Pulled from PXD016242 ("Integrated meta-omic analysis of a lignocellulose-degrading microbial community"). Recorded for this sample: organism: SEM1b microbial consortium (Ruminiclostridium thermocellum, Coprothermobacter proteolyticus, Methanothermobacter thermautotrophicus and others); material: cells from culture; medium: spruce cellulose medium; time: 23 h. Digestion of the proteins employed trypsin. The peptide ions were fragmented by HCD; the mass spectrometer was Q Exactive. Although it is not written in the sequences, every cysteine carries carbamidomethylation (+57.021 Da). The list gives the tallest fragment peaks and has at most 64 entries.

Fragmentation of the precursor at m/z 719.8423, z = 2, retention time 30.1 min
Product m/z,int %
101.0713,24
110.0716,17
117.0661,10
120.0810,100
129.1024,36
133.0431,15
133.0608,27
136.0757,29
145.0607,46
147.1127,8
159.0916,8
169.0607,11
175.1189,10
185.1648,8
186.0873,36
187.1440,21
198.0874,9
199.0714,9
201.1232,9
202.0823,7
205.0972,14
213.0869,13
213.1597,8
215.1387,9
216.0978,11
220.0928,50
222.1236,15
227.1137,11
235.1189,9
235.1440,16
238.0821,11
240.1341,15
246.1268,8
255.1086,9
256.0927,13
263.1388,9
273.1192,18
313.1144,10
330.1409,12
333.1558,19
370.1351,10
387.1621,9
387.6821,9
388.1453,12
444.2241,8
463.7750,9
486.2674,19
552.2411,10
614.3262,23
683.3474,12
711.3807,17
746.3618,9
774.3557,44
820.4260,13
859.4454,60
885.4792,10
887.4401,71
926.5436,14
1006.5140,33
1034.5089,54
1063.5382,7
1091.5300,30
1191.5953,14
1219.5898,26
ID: SRLEGACIFGQSGG [0.99]
Modified residues: only the fixed ones
Formula: C59H95N19O21S
Theoretical neutral mass: 1437.6671 Da
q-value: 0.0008
Taxon: Acetivibrio thermocellus
Neutral mass: 1437.670 Da
Termini: one end was not made by the enzyme
Peak assignments:
mz,ion
101.0713,immonium Q
117.0661,internal SG-CO
120.0810,immonium F
133.0431,immonium C(cam)
133.0608,y2
145.0607,internal SG
186.0873,internal GQ
198.0874,internal QS-H2O
202.0823,y3-H2O
205.0972,internal FG
216.0978,internal QS
220.0928,y3
227.1137,b2-NH3
255.1086,internal GQS-H2O
273.1192,internal GQS
330.1409,y4-H2O
333.1558,internal FGQ
387.1621,y5-H2O
387.6821,b7^2
388.1453,y5-NH3
444.2241,b8^2
486.2674,b4
552.2411,y6
614.3262,b6
746.3618,a7
774.3557,b7
859.4454,a8
887.4401,b8
1006.5140,a9
1034.5089,b9
1063.5382,a10
1091.5300,b10
1191.5953,a11
1219.5898,b11